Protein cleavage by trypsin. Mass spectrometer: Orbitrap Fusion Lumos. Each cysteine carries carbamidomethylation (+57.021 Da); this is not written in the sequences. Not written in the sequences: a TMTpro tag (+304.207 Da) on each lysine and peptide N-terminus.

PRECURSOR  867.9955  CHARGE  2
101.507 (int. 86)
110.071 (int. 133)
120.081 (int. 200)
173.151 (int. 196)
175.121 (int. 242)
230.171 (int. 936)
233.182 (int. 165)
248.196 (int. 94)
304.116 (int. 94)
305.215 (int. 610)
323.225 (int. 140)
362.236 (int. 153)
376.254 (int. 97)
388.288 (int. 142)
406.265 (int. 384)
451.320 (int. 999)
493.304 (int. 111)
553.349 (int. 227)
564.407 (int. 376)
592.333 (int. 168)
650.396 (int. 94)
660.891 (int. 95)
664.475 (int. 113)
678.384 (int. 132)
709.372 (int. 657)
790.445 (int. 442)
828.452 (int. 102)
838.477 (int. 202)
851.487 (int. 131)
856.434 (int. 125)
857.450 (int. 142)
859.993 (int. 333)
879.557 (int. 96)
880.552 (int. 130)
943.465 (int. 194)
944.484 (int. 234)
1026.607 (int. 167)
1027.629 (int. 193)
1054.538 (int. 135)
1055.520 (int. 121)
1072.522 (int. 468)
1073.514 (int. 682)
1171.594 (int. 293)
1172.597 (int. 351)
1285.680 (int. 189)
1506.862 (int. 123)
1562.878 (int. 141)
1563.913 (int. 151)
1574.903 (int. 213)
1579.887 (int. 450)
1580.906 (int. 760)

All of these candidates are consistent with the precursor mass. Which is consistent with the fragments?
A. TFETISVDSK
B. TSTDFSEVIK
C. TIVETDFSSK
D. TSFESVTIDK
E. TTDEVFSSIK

TSTDFSEVIK, labeled B.

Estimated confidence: 0.99
Peak assignments: 120.081 [immonium F], 304.116 [int STD], 305.215 [whole tag], 406.265 [b1+], 451.320 [y1+], 493.304 [b2+], 564.407 [y2+], 709.372 [b4+], 828.452 [a5+], 856.434 [b5+], 879.557 [y5+], 943.465 [b6+], 1026.607 [y6+], 1072.522 [b7+], 1171.594 [b8+], 1172.597 [b8+ isotope]